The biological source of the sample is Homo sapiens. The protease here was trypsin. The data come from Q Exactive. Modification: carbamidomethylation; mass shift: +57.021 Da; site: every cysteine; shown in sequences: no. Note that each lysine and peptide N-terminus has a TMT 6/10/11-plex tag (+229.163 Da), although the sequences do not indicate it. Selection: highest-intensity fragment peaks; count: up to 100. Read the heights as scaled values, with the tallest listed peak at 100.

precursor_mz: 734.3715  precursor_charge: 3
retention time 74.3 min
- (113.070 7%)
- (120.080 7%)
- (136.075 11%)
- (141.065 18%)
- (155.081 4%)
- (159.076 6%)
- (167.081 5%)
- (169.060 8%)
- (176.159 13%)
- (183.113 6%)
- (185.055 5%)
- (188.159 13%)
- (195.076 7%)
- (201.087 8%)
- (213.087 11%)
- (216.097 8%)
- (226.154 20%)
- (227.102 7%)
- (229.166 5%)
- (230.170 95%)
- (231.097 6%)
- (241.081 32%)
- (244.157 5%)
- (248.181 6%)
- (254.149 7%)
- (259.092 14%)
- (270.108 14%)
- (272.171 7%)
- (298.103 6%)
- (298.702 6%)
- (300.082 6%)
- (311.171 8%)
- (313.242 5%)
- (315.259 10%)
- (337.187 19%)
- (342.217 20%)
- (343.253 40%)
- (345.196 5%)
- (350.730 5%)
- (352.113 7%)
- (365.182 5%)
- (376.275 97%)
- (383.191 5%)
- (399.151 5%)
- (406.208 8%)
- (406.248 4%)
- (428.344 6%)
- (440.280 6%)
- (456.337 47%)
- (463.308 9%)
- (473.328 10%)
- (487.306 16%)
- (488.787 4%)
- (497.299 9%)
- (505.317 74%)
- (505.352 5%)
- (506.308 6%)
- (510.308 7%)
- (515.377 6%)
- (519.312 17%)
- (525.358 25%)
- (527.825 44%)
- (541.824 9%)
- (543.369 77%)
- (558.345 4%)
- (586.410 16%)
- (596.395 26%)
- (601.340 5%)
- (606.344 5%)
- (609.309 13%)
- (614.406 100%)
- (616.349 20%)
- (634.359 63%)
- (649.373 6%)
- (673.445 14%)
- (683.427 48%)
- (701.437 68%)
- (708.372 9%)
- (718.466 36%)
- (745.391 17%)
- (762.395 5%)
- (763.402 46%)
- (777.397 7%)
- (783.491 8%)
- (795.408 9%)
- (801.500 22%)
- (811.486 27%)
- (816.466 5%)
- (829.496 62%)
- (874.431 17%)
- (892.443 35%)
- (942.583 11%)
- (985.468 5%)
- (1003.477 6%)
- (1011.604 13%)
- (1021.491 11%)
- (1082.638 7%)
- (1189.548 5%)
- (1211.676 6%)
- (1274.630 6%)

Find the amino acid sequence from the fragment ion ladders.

Precursor at m/z 734.3715 and 3+, hence neutral mass 2200.093 Da.

y ladder from the C-terminus, baseline water + proton = 19.018:
y1 376.275: +357.257 = K(+229.16)
y2 505.317: +129.042 = E
y3 634.359: +129.042 = E
y4 763.402: +129.043 = E
y5 892.443: +129.041 = E
y6 1021.491: +129.048 = E
Delta mass, final y ion to intact peptide (MH+): 1179.61 = an unread stretch

The b ladder begins at 1.007 (a proton) and is read from the N-terminus:
b1 343.253: +342.246 = L/I with the terminal +229.16
b2 456.337: +113.084 = L/I
b3 543.369: +87.032 = S
b4 614.406: +71.037 = A
b5 701.437: +87.031 = S
b6 829.496: +128.059 = Q
b7 942.583: +113.087 = L/I

Given the precursor mass, the b ion at 942.583 and the y ion at 1021.491 break bonds that are 238.03 apart: an unread stretch

That gives LLSASQL[238.03]EEEEEK; these steps do not settle the rest. L is written for L/I.

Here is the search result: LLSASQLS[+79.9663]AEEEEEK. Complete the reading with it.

238.03: S[+79.9663]A, 238.035 by calculation
Calculated mass 2200.092 Da; observed 2200.093 Da.

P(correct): 0.99
Annotation:
141.07  SA-18 internal
159.08  SA internal
201.09  AE internal
216.10  SQ internal
230.17  cleaved tag
231.10  EE-28 internal
241.08  EE-18 internal
244.16  y2-18(2+)
259.09  EE internal
315.26  a1
343.25  b1
376.28  y1
428.34  a2
456.34  b2
487.31  y2-18
505.32  y2
515.38  a3
525.36  b3-18
543.37  b3
586.41  a4
596.40  b4-18
614.41  b4
616.35  y3-18
634.36  y3
673.45  a5
683.43  b5-18
701.44  b5
745.39  y4-18
763.40  y4
801.50  a6
811.49  b6-18
829.50  b6
874.43  y5-18
892.44  y5
942.58  b7
1003.48  y6-18
1011.60  b8-98
1021.49  y6
1082.64  b9-98
1211.68  b10-98
1274.63  y9-98